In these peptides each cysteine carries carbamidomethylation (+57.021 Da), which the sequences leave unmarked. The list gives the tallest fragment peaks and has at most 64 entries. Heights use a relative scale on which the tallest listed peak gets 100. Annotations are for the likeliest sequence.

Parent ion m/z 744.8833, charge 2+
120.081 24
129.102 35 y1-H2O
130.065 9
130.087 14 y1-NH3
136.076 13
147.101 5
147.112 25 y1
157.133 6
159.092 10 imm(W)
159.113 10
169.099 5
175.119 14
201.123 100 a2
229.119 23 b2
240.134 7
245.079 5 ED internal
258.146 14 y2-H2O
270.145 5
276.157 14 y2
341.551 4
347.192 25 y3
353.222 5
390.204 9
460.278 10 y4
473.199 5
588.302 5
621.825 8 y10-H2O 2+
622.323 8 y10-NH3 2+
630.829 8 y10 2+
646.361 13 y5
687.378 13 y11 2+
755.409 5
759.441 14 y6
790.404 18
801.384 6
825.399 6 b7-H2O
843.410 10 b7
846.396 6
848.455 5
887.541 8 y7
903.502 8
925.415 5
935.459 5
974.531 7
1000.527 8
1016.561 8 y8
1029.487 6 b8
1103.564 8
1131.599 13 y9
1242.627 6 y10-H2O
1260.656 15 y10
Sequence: DIEDEKLWIAEK, probability 99%
Mods: none; Molecular formula: C67H105N15O23; Mass error: +0.9 ppm; Backbone bonds with an ion: 11 of 11; Neutral mass: 1487.752 Da; Residues whose order the peaks leave open: none

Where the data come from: Enzyme: trypsin. Instrument of acquisition: Q Exactive HF.